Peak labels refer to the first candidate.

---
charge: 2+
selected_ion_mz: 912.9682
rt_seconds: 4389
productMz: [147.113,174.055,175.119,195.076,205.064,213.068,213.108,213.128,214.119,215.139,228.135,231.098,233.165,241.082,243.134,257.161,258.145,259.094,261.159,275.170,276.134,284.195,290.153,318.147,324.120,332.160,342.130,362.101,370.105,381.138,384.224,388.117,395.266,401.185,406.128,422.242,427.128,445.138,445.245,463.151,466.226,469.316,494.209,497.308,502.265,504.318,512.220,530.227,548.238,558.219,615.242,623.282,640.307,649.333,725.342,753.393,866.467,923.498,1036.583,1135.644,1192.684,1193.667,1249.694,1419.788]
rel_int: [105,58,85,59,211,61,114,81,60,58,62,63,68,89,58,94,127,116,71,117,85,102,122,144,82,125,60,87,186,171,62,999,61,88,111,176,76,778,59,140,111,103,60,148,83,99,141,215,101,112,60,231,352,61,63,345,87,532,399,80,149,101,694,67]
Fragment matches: y1 147.11, M[+15.9949]G internal 205.06, GGV internal 214.12, GIG internal 228.14, a2 231.10, b2-H2O 241.08, y2-H2O 257.16, y2-NH3 258.15, b2 259.09, y2 275.17, FQ internal 276.13, LGL internal 284.20, M[+15.9949]GI internal 318.15, LW[+31.9898] internal 332.16, b3-CH4SO 342.13, b3-H2O 388.12, b3 406.13, y3 422.24, b4-H2O 445.14, LLW[+31.9898] internal 445.25, b4 463.15, GLLW[+31.9898] internal 502.27, b5-H2O 558.22, b6-H2O 615.24, y4-NH3 623.28, y4 640.31, b8-CH4SO 725.34, y5 753.39, y6 866.47, y7 923.50, y8 1036.58, y9 1135.64, y10 1192.68, y11 1249.69, y13 1419.79
Shortlist:
#1 EEM[+15.9949]GIGGVLGLLW[+31.9898]FQK, very likely, 90%
Monoisotopic mass: 1823.9128 Da; Matched intensity: 72%; Backbone bonds with an ion: 14 of 15; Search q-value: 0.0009; Protein match: ATP-citrate synthase (ACLY, P53396)

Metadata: The sample material stems from Homo sapiens. Experimental condition: strain: A549; material: cells; extract: streptavidin pull-down of biotinylated proteins. The peptides come from proteins digested with trypsin. Spectra were acquired by HCD fragmentation; the instrument was Q Exactive HF.